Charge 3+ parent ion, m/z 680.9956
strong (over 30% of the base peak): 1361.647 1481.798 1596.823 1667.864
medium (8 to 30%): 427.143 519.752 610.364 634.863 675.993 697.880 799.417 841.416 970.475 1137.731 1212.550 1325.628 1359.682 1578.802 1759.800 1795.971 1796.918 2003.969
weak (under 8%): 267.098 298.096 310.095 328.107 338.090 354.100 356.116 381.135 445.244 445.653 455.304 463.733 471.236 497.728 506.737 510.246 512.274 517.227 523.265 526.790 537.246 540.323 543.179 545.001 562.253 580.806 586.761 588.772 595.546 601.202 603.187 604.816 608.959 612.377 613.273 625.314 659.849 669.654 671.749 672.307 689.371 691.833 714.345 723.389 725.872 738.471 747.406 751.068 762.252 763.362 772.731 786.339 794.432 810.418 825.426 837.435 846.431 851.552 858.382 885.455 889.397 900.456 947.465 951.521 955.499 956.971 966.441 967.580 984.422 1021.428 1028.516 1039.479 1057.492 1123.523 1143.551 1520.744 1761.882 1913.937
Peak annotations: y15 = 1596.823; y16 = 1667.864; y14 = 1481.798; y17 = 1796.918; y15-H2O = 1578.802; y13++ = 697.880; b4-H2O = 427.143; y6 = 610.364; y13-NH3++ = 689.371; y7 = 738.471; y16-H2O++ = 825.426; y10++ = 540.323; y8 = 851.552; y18-H2O++ = 947.465
Proposed peptide: EDEADSEEGLDLKGGHVIK
Conf.: 98%
Mods: none | Molecular formula: C85H137N23O35 | Calculated mass: 2039.9647 Da | Mass error: +0.1 ppm | Intensity explained: 34% | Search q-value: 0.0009 | Cleavage: one end was not made by the enzyme

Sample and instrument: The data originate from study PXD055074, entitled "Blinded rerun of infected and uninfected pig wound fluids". Sample: Sus scrofa domesticus. Proteins were digested with trypsin. The instrument used was timsTOF HT.